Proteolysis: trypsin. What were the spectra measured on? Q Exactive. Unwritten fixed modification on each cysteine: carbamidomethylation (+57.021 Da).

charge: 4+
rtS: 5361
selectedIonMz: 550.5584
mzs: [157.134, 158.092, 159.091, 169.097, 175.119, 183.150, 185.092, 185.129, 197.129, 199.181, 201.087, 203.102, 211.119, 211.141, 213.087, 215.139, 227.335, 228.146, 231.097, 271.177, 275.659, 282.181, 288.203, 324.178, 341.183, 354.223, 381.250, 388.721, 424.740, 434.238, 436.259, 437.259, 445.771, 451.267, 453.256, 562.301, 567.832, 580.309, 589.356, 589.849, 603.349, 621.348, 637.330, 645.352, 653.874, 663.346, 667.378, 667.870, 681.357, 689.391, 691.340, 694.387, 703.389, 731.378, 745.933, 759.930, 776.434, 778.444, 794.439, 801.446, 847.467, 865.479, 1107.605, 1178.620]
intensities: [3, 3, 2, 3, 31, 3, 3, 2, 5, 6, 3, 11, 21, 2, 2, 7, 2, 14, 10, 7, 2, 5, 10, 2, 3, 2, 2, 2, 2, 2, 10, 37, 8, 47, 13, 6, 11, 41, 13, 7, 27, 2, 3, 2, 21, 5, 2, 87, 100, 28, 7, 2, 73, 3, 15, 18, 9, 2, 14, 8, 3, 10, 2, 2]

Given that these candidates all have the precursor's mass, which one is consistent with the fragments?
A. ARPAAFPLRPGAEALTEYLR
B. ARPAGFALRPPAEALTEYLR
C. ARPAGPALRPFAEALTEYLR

(C)
Tally of matched b and y ions: 14 for A, 15 for B and 18 for C.

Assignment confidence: confident, 99%
Peak annotations:
| m/z | ion |
|---|---|
| 681.357 | y5 |
| 667.870 | b13²⁺ |
| 703.389 | b14²⁺ |
| 451.267 | y3 |
| 580.309 | y4 |
| 437.259 | b9-NH3²⁺ |
| 175.119 | y1 |
| 603.349 | b12²⁺ |
| 211.119 | b2-NH3 |
| 759.930 | b15²⁺ |
| 794.439 | y6 |
| 228.146 | b2 |
| 453.256 | b5 |
| 203.102 | TE-CO internal |
| 567.832 | b11²⁺ |
| 288.203 | y2 |
| 231.097 | TE internal |
| 865.479 | y7 |
| 776.434 | y6-H2O |
| 445.771 | b9²⁺ |
| 801.446 | b16-H2O²⁺ |
| 215.139 | LT internal |
| 271.177 | y2-NH3 |
| 562.301 | y4-H2O |
| 663.346 | y5-H2O |
| 197.129 | LT-H2O internal |
| 282.181 | PAL internal |
| 201.087 | AE internal |
| 169.097 | PA internal |
| 157.134 | AL-CO internal |
| 847.467 | y7-H2O |
| 158.092 | y1-NH3 |
| 341.183 | y5²⁺ |
| 275.659 | b6²⁺ |
| 621.348 | b7 |
| 434.238 | y3-NH3 |
| 388.721 | y6-H2O²⁺ |
| 694.387 | b14-H2O²⁺ |
| 185.129 | AL internal |
| 213.087 | TE-H2O internal |